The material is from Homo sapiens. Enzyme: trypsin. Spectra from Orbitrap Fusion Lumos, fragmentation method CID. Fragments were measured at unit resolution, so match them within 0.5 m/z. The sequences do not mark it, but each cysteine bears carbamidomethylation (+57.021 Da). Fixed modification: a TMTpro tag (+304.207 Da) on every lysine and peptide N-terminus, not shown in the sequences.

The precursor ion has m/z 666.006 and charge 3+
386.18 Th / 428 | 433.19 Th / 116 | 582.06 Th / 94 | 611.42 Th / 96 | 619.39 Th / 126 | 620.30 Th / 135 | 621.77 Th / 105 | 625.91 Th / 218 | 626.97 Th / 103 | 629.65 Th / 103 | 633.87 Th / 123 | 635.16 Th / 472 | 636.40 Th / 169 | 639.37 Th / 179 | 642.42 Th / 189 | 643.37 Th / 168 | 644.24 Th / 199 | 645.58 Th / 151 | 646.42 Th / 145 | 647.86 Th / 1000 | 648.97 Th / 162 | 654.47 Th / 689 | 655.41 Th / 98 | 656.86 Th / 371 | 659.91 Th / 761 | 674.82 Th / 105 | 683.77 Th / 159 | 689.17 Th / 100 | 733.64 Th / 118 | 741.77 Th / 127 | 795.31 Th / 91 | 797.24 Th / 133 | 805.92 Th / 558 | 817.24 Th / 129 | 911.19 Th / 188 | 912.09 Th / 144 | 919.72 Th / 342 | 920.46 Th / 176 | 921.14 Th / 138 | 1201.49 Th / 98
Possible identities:
- QQQQQQQH[Oxidation]QQPNR - 0.90
PTMs: oxidation on H8; Molecular formula: C74[13C]7H131N29[15N]2O28; Monoisotopic mass: 1994.9955 Da; Share of listed intensity explained: 36%; Bonds covered: 7 of 12; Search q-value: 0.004; Protein match: GRB10-interacting GYF protein 2 (GIGYF2, Q6Y7W6); Order not shown by the fragments: P11-R13
Peak identities: 386.18: y3, 433.19: b1, 642.42: y5, 654.47: y10++, 659.91: precursor-H2O+++, 689.17: b3, 741.77: b9++, 795.31: y6, 805.92: b10++, 817.24: b4, 1201.49: b7